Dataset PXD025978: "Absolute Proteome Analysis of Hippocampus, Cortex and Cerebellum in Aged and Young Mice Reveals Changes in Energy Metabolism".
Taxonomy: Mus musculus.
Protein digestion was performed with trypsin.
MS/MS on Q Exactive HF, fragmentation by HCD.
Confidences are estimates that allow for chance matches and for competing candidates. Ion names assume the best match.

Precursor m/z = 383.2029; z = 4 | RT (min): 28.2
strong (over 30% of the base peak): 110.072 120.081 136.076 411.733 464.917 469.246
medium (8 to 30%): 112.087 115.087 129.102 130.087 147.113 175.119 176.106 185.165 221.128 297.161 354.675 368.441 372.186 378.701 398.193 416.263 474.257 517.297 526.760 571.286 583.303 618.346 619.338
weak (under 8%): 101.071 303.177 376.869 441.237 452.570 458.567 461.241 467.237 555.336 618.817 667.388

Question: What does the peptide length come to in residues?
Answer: Its length is 12 residues.

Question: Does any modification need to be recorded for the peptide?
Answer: No, there is none to report.

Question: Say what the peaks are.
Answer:
imm(Q): 101.07
imm(H): 110.07
imm(R-NH3): 112.09
imm(Y): 136.08
y1: 175.12
b5^2+: 297.16
y2: 303.18
b6^2+: 354.68
b9^3+: 372.19
precursor-H2O^4+: 378.70
b7^2+: 398.19
y6^2+: 411.73
y3: 416.26
y10^3+: 441.24
b11^3+: 452.57
y11^3+: 464.92
y7^2+: 469.25
y8^2+: 526.76
y4-NH3: 555.34
y9^2+: 583.30

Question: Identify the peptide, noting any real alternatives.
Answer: HARLDDSYRLQR
Posterior probability: 99%

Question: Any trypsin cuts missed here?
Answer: 2 missed, following R3 and R9.

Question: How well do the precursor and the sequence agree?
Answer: The calculated m/z comes out at 383.2037, for an error of -2.2 ppm.

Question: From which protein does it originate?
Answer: Spectrin alpha chain, non-erythrocytic 1 (Sptan1, P16546), residues 354 to 365.

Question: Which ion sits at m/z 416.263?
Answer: The ion at m/z 416.263 is y3, corresponding to the last 3 residues (LQR), charge 1+.